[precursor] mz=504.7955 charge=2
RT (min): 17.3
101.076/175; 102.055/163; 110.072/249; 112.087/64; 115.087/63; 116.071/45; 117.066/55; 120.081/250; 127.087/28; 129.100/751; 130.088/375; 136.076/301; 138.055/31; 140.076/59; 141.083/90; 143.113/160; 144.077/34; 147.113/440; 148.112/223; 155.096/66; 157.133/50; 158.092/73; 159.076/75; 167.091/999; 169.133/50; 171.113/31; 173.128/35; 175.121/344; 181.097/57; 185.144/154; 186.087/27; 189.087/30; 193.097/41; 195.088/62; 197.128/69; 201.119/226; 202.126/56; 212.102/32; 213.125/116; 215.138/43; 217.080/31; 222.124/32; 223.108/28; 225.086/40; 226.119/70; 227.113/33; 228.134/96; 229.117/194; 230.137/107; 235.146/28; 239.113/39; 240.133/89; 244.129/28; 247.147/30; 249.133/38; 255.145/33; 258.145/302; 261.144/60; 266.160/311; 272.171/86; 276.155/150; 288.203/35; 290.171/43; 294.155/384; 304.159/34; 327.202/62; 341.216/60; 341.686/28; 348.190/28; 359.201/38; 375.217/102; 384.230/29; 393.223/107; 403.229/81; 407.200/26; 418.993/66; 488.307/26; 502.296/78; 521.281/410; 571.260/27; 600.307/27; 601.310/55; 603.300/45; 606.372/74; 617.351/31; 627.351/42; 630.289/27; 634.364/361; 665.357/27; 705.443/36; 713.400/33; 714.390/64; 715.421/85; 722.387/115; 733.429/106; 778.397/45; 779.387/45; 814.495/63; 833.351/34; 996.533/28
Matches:
1) (cam)-HVVQIVEK - 65%
2) H(cam)VVQIVEK - 25%
Same sequence; the site is what is uncertain.
Source protein: SR-related and CTD-associated factor 4 (SCAF4, O95104)
Ions assigned, assuming the first:
102.055  E immonium
110.072  H immonium
129.100  y1-18
130.088  y1-17
147.113  y1
167.091  a1
195.088  b1
228.134  int. VQ
229.117  int. VE
258.145  y2-18
261.144  b4(2+)
266.160  a2
276.155  y2
294.155  b2
327.202  int. VVQ
341.216  int. VQI
393.223  b3
488.307  y4
521.281  b4
606.372  a5
634.364  b5
705.443  a6
733.429  b6
814.495  y7

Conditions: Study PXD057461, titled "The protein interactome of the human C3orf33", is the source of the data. The origin of the sample is Homo sapiens. The protease used was trypsin. Instrument for these spectra: Q Exactive.